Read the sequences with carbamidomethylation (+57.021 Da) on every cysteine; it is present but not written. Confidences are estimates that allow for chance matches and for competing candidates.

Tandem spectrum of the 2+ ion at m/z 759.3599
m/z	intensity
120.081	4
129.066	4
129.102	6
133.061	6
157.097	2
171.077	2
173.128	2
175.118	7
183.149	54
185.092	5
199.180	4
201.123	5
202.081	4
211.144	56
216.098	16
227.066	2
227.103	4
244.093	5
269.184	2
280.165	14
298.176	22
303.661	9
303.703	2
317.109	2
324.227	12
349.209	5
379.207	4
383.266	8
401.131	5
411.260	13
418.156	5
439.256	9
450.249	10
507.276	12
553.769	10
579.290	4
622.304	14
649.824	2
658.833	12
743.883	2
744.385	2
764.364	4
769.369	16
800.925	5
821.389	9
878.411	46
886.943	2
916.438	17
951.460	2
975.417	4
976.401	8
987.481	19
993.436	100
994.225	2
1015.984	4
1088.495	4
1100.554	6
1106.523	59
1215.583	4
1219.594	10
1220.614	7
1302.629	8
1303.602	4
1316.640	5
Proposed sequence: TNSDLAFFN(+0.98)GTTTK
P(correct): 99%
Mods: deamidation on N9 | Mass error: +0.5 ppm | Matched intensity: 42% | Bond coverage: 10 of 13 | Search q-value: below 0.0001 | Taxon: Streptococcus mutans
Ion assignments:
ion	m/z
b9-H2O	993.436
b8-H2O	878.411
y9	987.481
y8	916.438
b2	216.098
y7	769.369
y6	622.304
y5	507.276
y4	450.249
y12	1302.629
y10	1100.554
y1-H2O	129.102
y3	349.209
b4	418.156
b4-NH3	401.131
imm F	120.081
y11	1215.583
internal-NS	202.081
internal-NSD	317.109

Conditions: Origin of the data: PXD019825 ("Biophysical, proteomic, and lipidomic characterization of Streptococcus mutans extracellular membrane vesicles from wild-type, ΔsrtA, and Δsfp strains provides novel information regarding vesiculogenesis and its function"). The biological material was derived from Streptococcus mutans serotype C. Sample details: material: cytoplasmic membrane; medium: Terleckyj defined medium; genotype: wild type. Proteolytic enzyme: trypsin. Recorded on Q Exactive HF.